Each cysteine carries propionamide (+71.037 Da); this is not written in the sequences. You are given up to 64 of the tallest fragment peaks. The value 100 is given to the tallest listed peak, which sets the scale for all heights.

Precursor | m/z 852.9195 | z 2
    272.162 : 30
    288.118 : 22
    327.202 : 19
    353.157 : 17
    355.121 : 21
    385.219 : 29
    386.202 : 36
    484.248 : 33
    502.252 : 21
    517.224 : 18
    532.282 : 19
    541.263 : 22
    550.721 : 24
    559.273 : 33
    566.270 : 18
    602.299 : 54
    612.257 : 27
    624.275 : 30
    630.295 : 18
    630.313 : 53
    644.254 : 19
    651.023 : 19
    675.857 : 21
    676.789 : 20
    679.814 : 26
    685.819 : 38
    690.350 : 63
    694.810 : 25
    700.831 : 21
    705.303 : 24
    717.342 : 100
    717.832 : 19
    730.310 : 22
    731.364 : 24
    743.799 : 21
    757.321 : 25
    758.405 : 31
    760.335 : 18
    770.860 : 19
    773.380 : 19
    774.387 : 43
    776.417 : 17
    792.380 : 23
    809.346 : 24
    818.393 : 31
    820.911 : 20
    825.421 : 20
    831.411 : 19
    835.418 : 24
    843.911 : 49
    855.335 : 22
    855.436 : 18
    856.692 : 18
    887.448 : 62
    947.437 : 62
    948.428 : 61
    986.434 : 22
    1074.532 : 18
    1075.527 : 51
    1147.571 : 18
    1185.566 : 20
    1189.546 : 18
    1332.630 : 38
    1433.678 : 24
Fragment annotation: y8 818.393 | y9 +E 947.437 | y10 +K 1075.527 | y12++ +GA 602.299 | y13 +E 1332.630 | y14 +T 1433.678 | y14++ 717.342 | b3 +SAL 272.162 | b5 +TE 502.252 | b6 +G 559.273 | b7 +A 630.313 | b8 +K 758.405 | b9 +E 887.448 | b13++ 630.295 | b14++ +E 694.810 | y12-H2O 1185.566 | b6-H2O 541.263 | b16-H2O++ 770.860 | p-H2O++ 843.911 | int. TEG 288.118 | int. EGAK 386.202
Matches:
1) SALTEGAKEEGGEEVAK (firm)
Monoisotopic mass: 1703.8214 Da
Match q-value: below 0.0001
Source protein: Band 4.1-like protein 3 (EPB41L3, Q9Y2J2)
Termini: one end was not made by the enzyme
Order not fixed by the main ion series: S1-L3, E10-E13, V15-K17

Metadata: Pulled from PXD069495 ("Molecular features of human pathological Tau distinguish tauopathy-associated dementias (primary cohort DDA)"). Sample organism: Homo sapiens. Conditions of this sample: material: cerebral cortex; clinical group: chronic traumatic encephalopathy; extract: sarkosyl-insoluble fraction. Digestion: trypsin. Measured on timsTOF Pro.